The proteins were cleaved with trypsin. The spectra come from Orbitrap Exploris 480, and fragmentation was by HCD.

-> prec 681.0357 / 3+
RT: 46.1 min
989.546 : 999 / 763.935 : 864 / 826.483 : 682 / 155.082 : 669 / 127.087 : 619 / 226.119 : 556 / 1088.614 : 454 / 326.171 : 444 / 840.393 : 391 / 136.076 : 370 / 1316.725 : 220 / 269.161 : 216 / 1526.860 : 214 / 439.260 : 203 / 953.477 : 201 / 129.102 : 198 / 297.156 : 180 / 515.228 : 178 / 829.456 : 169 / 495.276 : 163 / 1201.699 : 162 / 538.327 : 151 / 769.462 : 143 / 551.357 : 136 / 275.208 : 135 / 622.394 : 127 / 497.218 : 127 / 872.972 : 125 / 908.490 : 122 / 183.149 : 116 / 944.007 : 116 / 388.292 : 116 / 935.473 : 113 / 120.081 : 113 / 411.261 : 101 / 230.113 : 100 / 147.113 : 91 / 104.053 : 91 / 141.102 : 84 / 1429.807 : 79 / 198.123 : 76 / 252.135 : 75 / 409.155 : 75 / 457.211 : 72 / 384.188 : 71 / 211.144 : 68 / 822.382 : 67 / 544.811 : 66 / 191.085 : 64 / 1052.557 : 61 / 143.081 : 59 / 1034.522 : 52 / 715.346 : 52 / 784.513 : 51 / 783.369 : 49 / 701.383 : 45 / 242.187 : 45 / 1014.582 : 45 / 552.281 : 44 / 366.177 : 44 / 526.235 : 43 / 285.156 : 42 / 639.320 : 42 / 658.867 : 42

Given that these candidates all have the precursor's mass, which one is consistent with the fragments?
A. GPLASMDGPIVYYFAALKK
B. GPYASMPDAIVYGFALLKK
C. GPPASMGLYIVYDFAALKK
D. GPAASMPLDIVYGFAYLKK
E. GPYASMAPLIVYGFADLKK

Option: D; peptide: GPAASMPLDIVYGFAYLKK.

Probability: 0.98
Fragment assignments:
104.053,imm. M
120.081,imm. F
127.087,a2
129.102,y1-18
136.076,imm. Y
143.081,internal-AA
147.113,y1
155.082,b2
183.149,internal-PL-28
198.123,a3
211.144,internal-PL
226.119,b3
230.113,internal-AAS
242.187,internal-LK
269.161,a4
275.208,y2
297.156,b4
326.171,internal-PLD
366.177,b5-18
384.188,b5
388.292,y3
457.211,internal-MPLD
495.276,y8(2+)
497.218,b6-18
515.228,b6
538.327,internal-PLDIV
544.811,y9(2+)
551.357,y4
622.394,y5
658.867,y11(2+)
701.383,internal-PLDIVY
763.935,y13(2+)
769.462,y6
822.382,b9-18
826.483,y7
829.456,y14(2+)
840.393,b9
872.972,y15(2+)
908.490,y16(2+)
935.473,b10-18
944.007,y17(2+)
953.477,b10
989.546,y8
1088.614,y9
1201.699,y10
1316.725,y11
1429.807,y12
1526.860,y13